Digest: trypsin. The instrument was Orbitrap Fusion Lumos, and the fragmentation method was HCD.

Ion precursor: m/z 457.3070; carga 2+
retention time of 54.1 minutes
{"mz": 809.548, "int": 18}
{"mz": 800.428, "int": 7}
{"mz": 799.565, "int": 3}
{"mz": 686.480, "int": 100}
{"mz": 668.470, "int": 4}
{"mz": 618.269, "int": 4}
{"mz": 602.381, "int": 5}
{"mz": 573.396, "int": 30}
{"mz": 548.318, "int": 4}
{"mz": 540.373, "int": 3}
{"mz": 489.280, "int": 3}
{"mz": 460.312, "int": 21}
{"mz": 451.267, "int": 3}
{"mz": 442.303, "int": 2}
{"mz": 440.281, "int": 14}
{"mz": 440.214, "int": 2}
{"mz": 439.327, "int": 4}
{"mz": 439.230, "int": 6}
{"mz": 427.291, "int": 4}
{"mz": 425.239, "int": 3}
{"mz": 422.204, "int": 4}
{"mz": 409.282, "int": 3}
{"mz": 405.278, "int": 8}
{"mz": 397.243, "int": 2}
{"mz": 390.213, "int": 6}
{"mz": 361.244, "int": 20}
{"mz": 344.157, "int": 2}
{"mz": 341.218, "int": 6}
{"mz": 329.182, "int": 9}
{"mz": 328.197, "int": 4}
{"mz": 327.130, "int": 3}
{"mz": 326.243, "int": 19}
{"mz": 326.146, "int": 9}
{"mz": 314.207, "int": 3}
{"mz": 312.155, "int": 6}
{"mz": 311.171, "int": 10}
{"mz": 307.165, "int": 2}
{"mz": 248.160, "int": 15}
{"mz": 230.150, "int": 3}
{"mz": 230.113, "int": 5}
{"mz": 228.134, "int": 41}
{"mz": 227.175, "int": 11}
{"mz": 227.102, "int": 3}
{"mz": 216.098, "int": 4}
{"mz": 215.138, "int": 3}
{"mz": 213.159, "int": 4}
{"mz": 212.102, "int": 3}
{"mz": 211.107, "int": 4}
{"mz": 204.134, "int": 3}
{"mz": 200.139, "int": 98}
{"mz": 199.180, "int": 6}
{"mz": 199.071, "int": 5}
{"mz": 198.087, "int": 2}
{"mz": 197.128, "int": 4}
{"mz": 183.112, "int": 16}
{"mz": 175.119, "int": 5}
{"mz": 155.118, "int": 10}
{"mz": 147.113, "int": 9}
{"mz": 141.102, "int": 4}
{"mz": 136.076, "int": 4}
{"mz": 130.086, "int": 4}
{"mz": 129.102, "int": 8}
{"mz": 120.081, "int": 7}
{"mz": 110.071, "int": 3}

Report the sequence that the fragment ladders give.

Precursor m/z 457.3070, charge 2+, neutral mass 912.599 Da.

y ladder as read from the C-terminus, with water plus a proton (19.018) as the base:
y1 147.113: +128.095 = K
y2 248.160: +101.047 = T
y3 361.244: +113.084 = L/I
y4 460.312: +99.068 = V
y5 573.396: +113.084 = L/I
y6 686.480: +113.084 = L/I
y7 799.565: +113.085 = L/I
Subtracting the last y ion from MH+: 114.04 = N

We read the b series from the N-terminus, starting from a proton (1.007):
b2 228.134: +227.127 = a gap that fits A + R, or L/I + N, or Q + V (order open)
b3 341.218: +113.084 = L/I

With a calculated mass of 912.601 Da, NILIVLTK is the matched peptide. The ladders do not distinguish L from I.

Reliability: 99%
Interpreted peaks: 129.102 y(1)-H2O, 130.086 y(1)-NH3, 147.113 y(1), 197.128 internal LT-H2O, 199.180 internal IL-CO, 200.139 a(2), 211.107 b(2)-NH3, 213.159 internal IV, 215.138 internal LT, 227.175 internal IL, 228.134 b(2), 230.150 y(2)-H2O, 248.160 y(2), 314.207 internal VLT, 326.243 internal LIV, 341.218 b(3), 361.244 y(3), 427.291 internal IVLT, 439.327 internal ILIV, 442.303 y(4)-H2O, 460.312 y(4), 573.396 y(5), 668.470 y(6)-H2O, 686.480 y(6), 799.565 y(7)